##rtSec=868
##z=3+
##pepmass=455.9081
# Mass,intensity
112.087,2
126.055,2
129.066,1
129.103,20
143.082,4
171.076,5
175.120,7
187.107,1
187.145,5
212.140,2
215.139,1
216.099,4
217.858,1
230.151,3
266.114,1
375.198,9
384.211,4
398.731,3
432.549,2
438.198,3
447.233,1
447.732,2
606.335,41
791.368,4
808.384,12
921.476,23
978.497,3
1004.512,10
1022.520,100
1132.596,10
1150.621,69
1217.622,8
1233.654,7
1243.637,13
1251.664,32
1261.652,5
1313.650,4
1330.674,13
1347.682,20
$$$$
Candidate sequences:
1) NTKTISDSTSRR (0.99)
Mods: none | Chemical formula: C53H96N20O22 | Theoretical neutral mass: 1364.7008 Da | Precursor error: +1.2 ppm | Share of listed intensity explained: 73% | Backbone bonds with an ion: 7 of 11 | Source protein: Zinc finger CCCH domain-containing protein 13 (ZC3H13, Q5T200) | Observed mass: 1364.702 Da
Interpreted peaks: 112.09 [R-NH3 immonium]; 175.12 [y1]; 187.15 [int. TI-CO]; 212.14 [int. TK-H2O]; 215.14 [int. TI]; 216.10 [b2]; 230.15 [int. TK]; 384.21 [y10³⁺]; 606.34 [y5]; 791.37 [y7-NH3]; 808.38 [y7]; 921.48 [y8]; 1004.51 [y9-H2O]; 1022.52 [y9]; 1132.60 [y10-H2O]; 1150.62 [y10]; 1233.65 [y11-H2O]; 1251.66 [y11]

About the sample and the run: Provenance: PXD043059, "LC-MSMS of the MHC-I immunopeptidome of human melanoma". Sample origin: Homo sapiens. Experimental condition: extract: MHC class I immunoprecipitated peptides. The spectra come from peptides that were not subjected to protease digestion. Analysis was carried out on orbitrap.